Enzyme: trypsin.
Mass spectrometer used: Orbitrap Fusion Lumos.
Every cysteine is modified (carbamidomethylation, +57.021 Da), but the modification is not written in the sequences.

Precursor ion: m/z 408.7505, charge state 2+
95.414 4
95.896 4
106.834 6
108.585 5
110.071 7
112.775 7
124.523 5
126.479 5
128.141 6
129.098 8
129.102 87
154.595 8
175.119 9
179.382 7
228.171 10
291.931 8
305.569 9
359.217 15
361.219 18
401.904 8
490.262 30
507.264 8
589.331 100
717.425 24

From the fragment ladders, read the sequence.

The precursor has m/z 408.7505 and charge 2+, which gives a neutral mass of 815.486 Da.

Series: y; read from: C-terminus; start: water plus a proton (19.018):
y1 175.119: +156.101 = R
y3 361.219: +186.100 = perhaps S + V (order unknown)
y4 490.262: +129.043 = E
y5 589.331: +99.069 = V
y6 717.425: +128.094 = K
End of the y ladder to MH+: 99.07 = V

Sequence with mass gaps: VKVE<gap 186.100>R.

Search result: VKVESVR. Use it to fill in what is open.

186.100: SV, 186.100 by calculation
The peptide's calculated mass is 815.487 Da.

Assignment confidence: near certain, 99%
Fragment annotation: y(1) +R at 175.12 | y(3) +SV at 361.22 | y(4) +E at 490.26 | y(5) +V at 589.33 | y(6) +K at 717.43 | y(6) 2+ at 359.22 | b(2) +VK at 228.17